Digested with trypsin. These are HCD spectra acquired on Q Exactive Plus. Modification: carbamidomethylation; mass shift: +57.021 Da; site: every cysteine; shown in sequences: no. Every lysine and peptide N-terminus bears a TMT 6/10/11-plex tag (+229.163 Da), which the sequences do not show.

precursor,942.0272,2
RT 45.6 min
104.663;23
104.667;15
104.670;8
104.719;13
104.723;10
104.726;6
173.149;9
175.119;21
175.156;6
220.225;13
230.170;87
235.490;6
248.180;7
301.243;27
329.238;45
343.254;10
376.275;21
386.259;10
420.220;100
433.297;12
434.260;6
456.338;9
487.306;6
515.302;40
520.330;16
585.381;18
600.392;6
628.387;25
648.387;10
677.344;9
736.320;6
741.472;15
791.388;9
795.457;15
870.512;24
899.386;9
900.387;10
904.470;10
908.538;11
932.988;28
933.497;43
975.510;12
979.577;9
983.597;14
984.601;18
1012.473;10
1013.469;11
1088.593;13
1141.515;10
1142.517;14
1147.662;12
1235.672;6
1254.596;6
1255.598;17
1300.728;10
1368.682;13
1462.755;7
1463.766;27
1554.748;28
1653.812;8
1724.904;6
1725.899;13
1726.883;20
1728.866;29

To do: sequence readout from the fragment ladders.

Neutral precursor mass: 1882.040 Da, from m/z 942.0272 at charge 2+.

y ladder (C-terminus first), start = water + proton (19.018):
y1 376.275: +357.257 = K(+229.16)
y2 433.297: +57.022 = G
y3 520.330: +87.033 = S
y4 648.387: +128.057 = Q
y5 795.457: +147.070 = F
y6 908.538: +113.081 = L/I
y7 979.577: +71.039 = A
Beyond the last y ion, up to the whole peptide (MH+): 903.47 = residues left unassigned

The b ions, taken from the N-terminus, build up from a proton (1.007):
b2 434.260: +433.253 = a gap that fits F + G, after taking off the terminal +229.16 (order open)
b4 677.344: +243.084 = a gap that fits D + Q, or E + N, or G + W (order open)
b5 791.388: +114.044 = N
b6 904.470: +113.082 = L/I
b7 975.510: +71.040 = A
b8 1088.593: +113.083 = L/I
b9 1235.672: +147.079 = F

These steps get as far as <gap 433.253><gap 243.084>NLALFQSGK, leaving the gaps open. Any L could be I.

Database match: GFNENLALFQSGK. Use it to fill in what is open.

The gap of 433.253 is [TMT6plex]-GF, calculated 433.253.
The gap of 243.084 is NE, calculated 243.086.
Whole peptide: calculated 1882.035 Da, measured 1882.040.

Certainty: 99%
Identified fragments: 376.275 is y1+ +K, 433.297 is y2+ +G, 520.330 is y3+ +S, 648.387 is y4+ +Q, 795.457 is y5+ +F, 908.538 is y6+ +L, 979.577 is y7+ +A, 434.260 is b2+ +GF, 677.344 is b4+ +NE, 791.388 is b5+ +N, 904.470 is b6+ +L, 975.510 is b7+ +A, 1088.593 is b8+ +L, 1235.672 is b9+ +F, 230.170 is cleaved tag